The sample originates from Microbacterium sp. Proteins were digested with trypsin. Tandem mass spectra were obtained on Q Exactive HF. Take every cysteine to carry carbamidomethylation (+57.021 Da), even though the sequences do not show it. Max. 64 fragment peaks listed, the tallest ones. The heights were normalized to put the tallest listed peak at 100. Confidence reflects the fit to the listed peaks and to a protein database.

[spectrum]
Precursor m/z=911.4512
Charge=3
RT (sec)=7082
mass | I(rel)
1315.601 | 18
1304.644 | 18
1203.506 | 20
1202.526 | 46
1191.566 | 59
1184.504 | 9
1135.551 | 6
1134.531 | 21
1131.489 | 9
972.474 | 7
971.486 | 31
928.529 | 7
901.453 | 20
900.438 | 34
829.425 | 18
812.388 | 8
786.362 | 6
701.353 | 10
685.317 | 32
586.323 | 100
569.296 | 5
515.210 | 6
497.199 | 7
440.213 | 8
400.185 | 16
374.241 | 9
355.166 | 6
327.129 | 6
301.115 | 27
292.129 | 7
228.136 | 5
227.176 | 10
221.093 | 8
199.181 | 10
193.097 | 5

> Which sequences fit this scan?
1) NGEVDAVTTDEAILLGYAAQDPDNLK: 99%

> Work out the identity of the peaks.
193.097,internal GY-CO
199.181,internal IL-CO
221.093,internal GY
227.176,internal IL
228.136,internal NL
292.129,internal GYA
301.115,b3+
327.129,internal PDN
374.241,y3+
400.185,b4+
440.213,internal PDNL
497.199,b5-H2O+
515.210,b5+
569.296,y5-NH3+
586.323,y5+
685.317,b7+
701.353,y6+
786.362,b8+
812.388,y7-NH3+
900.438,y8+
971.486,y9+
1131.489,b11+
1134.531,y10+
1184.504,b12-H2O+
1191.566,y11+
1202.526,b12+
1304.644,y12+
1315.601,b13+

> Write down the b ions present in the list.
b3, b4, b5, b7, b8, b11, b12 and b13.